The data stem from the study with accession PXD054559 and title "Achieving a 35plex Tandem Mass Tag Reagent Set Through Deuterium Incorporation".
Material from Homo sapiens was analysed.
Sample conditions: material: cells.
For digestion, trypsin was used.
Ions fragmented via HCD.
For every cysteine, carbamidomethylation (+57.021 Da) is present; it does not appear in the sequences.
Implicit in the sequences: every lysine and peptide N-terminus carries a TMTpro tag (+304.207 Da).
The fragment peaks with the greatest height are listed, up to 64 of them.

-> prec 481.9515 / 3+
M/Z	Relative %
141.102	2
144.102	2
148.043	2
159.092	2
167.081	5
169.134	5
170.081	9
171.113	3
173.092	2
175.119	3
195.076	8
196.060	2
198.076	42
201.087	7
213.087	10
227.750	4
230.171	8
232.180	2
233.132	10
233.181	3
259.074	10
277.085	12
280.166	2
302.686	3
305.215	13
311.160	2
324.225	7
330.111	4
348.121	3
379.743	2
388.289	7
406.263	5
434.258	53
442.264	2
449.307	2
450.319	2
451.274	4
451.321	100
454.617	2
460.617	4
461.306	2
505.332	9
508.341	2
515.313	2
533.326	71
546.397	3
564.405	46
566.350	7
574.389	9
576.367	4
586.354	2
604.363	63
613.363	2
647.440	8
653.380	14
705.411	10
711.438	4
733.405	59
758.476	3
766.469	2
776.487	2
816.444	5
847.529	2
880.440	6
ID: EVAEM[Oxidation]LK
Estimated probability: 99%
Calculated mass: 1442.8300 Da
Precursor error: +1.8 ppm
Intensity explained: 72%
Backbone bonds with an ion: 6 of 6
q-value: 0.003
Organism: Homo sapiens
Residues whose order the peaks leave open: none
Interpreted peaks: y1 at 451.321; y2 at 564.405; y3 at 711.438; b1 at 434.258; b2 at 533.326; b3 at 604.363; b4 at 733.405; b5 at 880.440; y2-18 at 546.397; y3-64 at 647.440; y4-64 at 776.487; b2-18 at 515.313; b3-18 at 586.354; b5-64 at 816.444; a1 at 406.263; a2 at 505.332; a3 at 576.367; a4 at 705.411; p-64^3+ at 460.617; internal VA at 171.113; internal AE-28 at 173.092; internal AE at 201.087; internal EM[Oxidation]-18 at 259.074; internal EM[Oxidation] at 277.085; internal AEM[Oxidation]-18 at 330.111; internal AEM[Oxidation] at 348.121; tag ion at 305.215